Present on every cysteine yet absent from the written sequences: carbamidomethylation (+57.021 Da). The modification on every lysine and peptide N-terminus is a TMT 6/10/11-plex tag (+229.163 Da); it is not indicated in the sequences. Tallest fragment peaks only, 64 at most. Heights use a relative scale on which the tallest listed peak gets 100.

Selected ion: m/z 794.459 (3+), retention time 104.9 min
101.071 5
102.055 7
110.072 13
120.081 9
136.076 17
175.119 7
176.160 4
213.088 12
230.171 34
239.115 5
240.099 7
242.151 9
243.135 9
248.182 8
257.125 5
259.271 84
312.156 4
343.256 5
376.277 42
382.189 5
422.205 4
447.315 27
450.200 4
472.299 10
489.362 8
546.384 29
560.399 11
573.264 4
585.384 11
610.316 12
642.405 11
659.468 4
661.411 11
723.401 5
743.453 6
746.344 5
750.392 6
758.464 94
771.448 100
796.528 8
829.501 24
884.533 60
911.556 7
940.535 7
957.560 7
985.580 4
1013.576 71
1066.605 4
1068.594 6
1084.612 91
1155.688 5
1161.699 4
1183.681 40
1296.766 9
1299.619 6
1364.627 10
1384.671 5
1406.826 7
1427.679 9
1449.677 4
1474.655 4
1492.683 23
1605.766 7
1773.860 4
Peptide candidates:
* IELGEIEAVIQQAPDVAK: 0.99
Molecular formula: C101[13C]8H183N23[15N]2O33
Matched intensity: 71%
Bond coverage: 17 of 17
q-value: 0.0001
Species: Bacillus subtilis
Fragment assignments: y1 (376.277), y2 (447.315), y3 (546.384), y4 (661.411), y5 (758.464), y6 (829.501), y7 (957.560), b1 (343.256), b2 (472.299), b3 (585.384), b4 (642.405), b5 (771.448), b6 (884.533), b7 (1013.576), b8 (1084.612), b9 (1183.681), b10 (1296.766), y7-NH3 (940.535), y8-NH3 (1068.594), b8-H2O (1066.605), b11-H2O (1406.826), a5 (743.453), a7 (985.580), a9 (1155.688), int(PD) (213.088), int(IQ) (242.151), int(EL) (243.135), int(QQ) (257.125), int(PDV) (312.156), imm(Q) (101.071), imm(E) (102.055), whole tag (230.171)

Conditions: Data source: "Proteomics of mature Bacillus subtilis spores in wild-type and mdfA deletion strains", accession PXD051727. The sample originates from Bacillus subtilis PY79. Conditions of this sample: strain: PY79; material: mature spores; extract: high pH reversed-phase peptide fraction; fraction: 4. Proteolysis: trypsin. Measurements were performed with Orbitrap Fusion as the instrument.